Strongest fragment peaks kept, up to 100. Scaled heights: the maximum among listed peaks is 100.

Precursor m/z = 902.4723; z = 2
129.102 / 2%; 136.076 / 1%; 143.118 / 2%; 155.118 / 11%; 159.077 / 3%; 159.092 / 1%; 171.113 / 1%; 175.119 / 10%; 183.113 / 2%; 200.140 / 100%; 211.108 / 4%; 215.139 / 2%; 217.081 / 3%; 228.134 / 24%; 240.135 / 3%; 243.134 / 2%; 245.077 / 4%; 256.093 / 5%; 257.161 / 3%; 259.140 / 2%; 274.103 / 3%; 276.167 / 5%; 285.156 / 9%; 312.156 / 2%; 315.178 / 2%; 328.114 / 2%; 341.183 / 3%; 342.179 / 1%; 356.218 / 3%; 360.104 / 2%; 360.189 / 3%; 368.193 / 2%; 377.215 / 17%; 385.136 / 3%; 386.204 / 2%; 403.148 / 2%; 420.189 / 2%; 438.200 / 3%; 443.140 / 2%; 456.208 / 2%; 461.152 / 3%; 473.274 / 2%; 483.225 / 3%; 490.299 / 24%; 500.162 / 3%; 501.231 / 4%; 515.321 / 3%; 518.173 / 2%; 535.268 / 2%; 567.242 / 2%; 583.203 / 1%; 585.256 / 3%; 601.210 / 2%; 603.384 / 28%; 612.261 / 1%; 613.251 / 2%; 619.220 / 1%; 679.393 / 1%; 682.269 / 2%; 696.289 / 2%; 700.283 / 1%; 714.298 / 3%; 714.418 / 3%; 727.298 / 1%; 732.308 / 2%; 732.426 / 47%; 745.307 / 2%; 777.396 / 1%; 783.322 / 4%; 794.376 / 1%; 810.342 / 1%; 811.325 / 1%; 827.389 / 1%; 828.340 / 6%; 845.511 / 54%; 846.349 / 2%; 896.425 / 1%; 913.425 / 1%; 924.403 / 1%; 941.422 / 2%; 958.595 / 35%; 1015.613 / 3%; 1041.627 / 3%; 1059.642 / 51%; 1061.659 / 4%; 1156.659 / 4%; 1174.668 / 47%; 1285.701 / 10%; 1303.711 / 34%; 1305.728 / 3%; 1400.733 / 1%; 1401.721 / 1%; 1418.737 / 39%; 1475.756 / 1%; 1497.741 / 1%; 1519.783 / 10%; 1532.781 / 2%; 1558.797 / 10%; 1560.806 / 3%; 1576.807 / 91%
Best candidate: (cam)-GLGTDEDTLIEILTTR
Estimated confidence: low
Ion assignments:
| m/z | ion |
|---|---|
| 175.119 | y1 |
| 276.167 | y2 |
| 377.215 | y3 |
| 490.299 | y4 |
| 603.384 | y5 |
| 732.426 | y6 |
| 845.511 | y7 |
| 958.595 | y8 |
| 1059.642 | y9 |
| 1174.668 | y10 |
| 1303.711 | y11 |
| 1418.737 | y12 |
| 1519.783 | y13 |
| 1576.807 | y14 |
| 228.134 | b2 |
| 285.156 | b3 |
| 386.204 | b4 |
| 501.231 | b5 |
| 745.307 | b7 |
| 846.349 | b8 |
| 259.140 | y2-17 |
| 360.189 | y3-17 |
| 473.274 | y4-17 |
| 714.418 | y6-18 |
| 1041.627 | y9-18 |
| 1156.659 | y10-18 |
| 1285.701 | y11-18 |
| 1400.733 | y12-18 |
| 1401.721 | y12-17 |
| 1558.797 | y14-18 |
| 368.193 | b4-18 |
| 483.225 | b5-18 |
| 612.261 | b6-18 |
| 828.340 | b8-18 |
| 941.422 | b9-18 |
| 200.140 | a2 |
| 257.161 | a3 |
| 143.118 | LG-28 internal |
| 159.077 | GT internal |
| 171.113 | LG internal |
| 215.139 | TL internal |
| 217.081 | TD internal |
| 243.134 | IE internal |
| 245.077 | DE internal |
| 256.093 | GTD-18 internal |
| 274.103 | GTD internal |
| 356.218 | LIE internal |
| 360.104 | DED internal |
| 403.148 | GTDE internal |
| 461.152 | TDED internal |

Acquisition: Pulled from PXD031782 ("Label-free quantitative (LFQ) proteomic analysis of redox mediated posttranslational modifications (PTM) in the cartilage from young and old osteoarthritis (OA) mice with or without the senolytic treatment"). Sample source (organism): Mus musculus. The study asks whether intra-articular senolytic treatment (UBX0101, a p53/MDM2 interaction inhibitor) changes oxidative post-translational modifications (advanced glycation and lipoxidation end products) and protein abundance in knee joint cartilage of young and aged mice with surgically induced osteoarthritis. Young (10 week) and aged (19 month) male mice received anterior cruciate ligament transection and then vehicle or UBX0101 injections, and cartilage proteins were analysed by label-free proteomics. Sample conditions: strain: C57BL/6; material: knee joint cartilage; health: osteoarthritis (anterior cruciate ligament transection). For digestion, trypsin was used. Instrument of acquisition: Q Exactive HF.